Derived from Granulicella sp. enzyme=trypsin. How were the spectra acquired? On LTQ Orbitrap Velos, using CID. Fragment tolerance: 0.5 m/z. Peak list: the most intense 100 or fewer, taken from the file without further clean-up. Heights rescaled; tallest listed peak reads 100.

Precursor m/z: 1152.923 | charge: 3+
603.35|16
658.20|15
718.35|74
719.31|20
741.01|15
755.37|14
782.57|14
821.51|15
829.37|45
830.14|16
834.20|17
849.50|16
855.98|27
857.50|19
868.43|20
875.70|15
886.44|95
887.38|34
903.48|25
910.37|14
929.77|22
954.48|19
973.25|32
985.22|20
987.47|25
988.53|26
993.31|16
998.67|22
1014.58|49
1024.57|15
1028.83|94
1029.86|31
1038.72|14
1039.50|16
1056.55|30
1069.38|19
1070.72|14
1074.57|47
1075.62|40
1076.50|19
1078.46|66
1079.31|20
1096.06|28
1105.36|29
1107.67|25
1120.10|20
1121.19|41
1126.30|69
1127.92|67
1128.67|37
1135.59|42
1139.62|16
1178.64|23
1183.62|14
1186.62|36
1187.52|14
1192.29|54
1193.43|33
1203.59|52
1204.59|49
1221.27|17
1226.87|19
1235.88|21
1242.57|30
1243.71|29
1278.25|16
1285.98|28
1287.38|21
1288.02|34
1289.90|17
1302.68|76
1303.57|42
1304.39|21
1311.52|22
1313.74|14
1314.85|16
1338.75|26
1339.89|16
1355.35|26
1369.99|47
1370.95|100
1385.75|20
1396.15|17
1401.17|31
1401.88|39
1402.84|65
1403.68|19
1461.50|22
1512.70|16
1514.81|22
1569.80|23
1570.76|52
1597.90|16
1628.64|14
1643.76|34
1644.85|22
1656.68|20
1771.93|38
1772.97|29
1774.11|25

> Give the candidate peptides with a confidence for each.
VFAERDPAKLDWASVGAEIVVESTGFFTDATK
Match confidence: almost certain, 99%
Close rivals: -

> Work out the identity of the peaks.
- 603.35: b5
- 718.35: b6
- 719.31: b6 iso1
- 829.37: y7
- 868.43: b8-H2O or y8-H2O
- 886.44: y8 or b8
- 987.47: y9
- 1014.58: b9
- 1028.83: b19^2
- 1056.55: y10-H2O
- 1074.57: y10
- 1075.62: y10 iso1
- 1078.46: b20^2
- 1127.92: b21^2
- 1192.29: b22^2
- 1203.59: y11
- 1204.59: y11 iso1
- 1226.87: b23-H2O^2
- 1235.88: b23^2
- 1302.68: y12
- 1303.57: y12 iso1
- 1314.85: b25^2
- 1401.88: y13
- 1514.81: y14
- 1569.80: b29^2 or b14-NH3
- 1570.76: y29^2
- 1643.76: y15
- 1644.85: y15 iso1
- 1771.93: y17
- 1772.97: y17 iso1

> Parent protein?
Glyceraldehyde-3-phosphate dehydrogenase (GRAN_2785, A0A4Q0T1T0, Granulicella sibirica), residues 74 to 105.